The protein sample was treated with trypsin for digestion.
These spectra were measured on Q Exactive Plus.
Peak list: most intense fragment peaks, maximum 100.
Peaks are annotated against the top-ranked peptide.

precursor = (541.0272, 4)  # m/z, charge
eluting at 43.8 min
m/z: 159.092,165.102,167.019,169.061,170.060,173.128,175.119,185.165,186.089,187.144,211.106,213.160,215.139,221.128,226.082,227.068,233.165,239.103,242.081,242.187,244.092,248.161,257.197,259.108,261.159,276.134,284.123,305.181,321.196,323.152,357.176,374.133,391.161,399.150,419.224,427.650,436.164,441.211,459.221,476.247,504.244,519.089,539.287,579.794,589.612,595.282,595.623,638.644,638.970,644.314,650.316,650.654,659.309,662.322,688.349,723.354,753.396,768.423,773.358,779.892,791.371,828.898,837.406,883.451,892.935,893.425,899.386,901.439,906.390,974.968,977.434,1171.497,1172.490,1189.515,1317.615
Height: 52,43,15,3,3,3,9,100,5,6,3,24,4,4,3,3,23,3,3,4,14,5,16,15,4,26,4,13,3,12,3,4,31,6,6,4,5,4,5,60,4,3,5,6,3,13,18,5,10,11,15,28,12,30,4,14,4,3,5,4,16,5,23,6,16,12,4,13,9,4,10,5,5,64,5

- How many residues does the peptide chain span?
  It contains 19 residues.

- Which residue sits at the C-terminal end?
  K (lysine).

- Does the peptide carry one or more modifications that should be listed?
  No modifications to list.

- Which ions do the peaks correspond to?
  y2 +TK 248.161; y3 +G 305.181; y4 +N 419.224; y5 +G 476.247; y6 +W 662.322; y7 +E 791.371; y8 +D 906.390; y9 +A 977.434; y11 +PD 1189.515; y12 +K 1317.615; y12(2+) 659.309; y13(2+) +K 723.354; y14(2+) +I 779.892; y15(2+) +D 837.406; y16(2+) +Q 901.439; y17(2+) +F 974.968; y17(3+) 650.316; b2 +VI 213.160; b17(3+) 638.644; y5-17 459.221; y6-18 644.314; y6-17(2+) 323.152; y7-18 773.358; y11-18 1171.497; y11-17 1172.490; y15-17(2+) 828.898; y16-17(2+) 892.935; a2 185.165; internal IF-28 233.165; internal IK 242.187; internal QD 244.092; internal KK 257.197; internal IF 261.159; internal FQ 276.134; internal PDA 284.123; internal QDI 357.176; internal FQD 391.161; internal PDAD 399.150; internal IFQD 504.244; imm. W 159.092; y17(3+) iso1 650.654

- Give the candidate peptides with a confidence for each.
  VIFQDIKKPDADEWGNGTK
Match probability: 99%
Close rivals: none close